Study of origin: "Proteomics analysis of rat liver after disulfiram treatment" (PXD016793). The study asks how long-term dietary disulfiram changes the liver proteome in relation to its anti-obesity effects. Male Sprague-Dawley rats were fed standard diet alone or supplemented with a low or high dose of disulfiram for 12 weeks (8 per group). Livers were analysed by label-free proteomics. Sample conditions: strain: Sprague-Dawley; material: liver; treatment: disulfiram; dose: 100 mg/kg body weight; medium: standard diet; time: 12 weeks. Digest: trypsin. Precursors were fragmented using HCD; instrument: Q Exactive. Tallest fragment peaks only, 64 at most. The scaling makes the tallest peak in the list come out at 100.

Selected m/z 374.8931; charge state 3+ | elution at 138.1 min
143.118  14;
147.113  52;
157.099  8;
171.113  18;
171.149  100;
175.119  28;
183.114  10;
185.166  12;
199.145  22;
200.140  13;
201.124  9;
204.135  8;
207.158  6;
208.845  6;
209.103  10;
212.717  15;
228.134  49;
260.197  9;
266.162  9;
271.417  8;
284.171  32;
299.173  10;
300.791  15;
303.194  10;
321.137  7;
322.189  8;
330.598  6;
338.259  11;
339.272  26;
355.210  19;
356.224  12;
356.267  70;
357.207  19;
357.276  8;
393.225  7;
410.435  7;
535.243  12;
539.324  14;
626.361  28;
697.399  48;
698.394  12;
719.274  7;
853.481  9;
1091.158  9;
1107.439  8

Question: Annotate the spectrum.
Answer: y1+ at 147.113, y2+ at 284.171, y3+ at 355.210, y5+ at 539.324, y6+ at 626.361, y7+ at 697.399, y9+ at 853.481, b2+ at 199.145, y2-H2O+ at 266.162, a2+ at 171.149, internal-VAG at 228.134, internal-AGVA at 299.173, internal-LAH at 322.189, internal-ALAH at 393.225

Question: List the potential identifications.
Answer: {"VVAGVASALAHK": "99%"}

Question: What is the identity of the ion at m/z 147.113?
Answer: At m/z 147.113: y1+, corresponding to the last residue (K), charge 1+.